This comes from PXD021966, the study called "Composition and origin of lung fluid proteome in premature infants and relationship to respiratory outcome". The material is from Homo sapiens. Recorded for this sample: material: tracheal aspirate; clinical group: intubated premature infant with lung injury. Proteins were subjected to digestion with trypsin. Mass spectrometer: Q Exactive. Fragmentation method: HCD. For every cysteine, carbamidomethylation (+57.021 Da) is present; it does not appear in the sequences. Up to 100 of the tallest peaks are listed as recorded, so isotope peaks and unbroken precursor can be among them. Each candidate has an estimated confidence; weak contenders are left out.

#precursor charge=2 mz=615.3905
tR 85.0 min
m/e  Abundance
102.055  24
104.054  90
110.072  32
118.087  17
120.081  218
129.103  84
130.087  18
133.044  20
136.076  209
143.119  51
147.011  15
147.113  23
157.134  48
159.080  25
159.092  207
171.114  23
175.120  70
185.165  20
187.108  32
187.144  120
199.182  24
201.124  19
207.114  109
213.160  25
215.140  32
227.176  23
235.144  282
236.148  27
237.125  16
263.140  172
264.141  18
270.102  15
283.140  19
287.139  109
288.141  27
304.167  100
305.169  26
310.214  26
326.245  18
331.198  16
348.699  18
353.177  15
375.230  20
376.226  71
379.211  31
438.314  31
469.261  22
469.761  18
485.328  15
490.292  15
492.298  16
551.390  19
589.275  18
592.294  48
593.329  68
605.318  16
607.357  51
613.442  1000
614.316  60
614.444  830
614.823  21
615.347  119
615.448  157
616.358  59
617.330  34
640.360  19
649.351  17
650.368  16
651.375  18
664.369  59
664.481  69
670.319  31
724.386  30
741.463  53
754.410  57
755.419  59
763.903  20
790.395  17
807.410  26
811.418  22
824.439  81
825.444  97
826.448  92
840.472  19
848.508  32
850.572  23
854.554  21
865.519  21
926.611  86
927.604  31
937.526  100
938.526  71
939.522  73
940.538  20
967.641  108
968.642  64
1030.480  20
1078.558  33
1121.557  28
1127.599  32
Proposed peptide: YVIIKPLVWV (prob. 98%)
PTMs: none
Calculated mass: 1228.7584 Da
Error: +6.6 ppm
Matched intensity: 22%
Taxon: Homo sapiens
Measured neutral mass: 1228.766 Da
Identified fragments:
  118.087 y1
  304.167 y2
  741.463 y6
  854.554 y7
  967.641 y8
  263.140 b2
  376.226 b3
  926.611 b8
  235.144 a2
  310.214 int PLV
  326.245 int VII
  136.076 immonium Y
  159.092 immonium W
  236.148 a2 M+1
  264.141 b2 M+1
  305.169 y2 M+1
  968.642 y8 M+1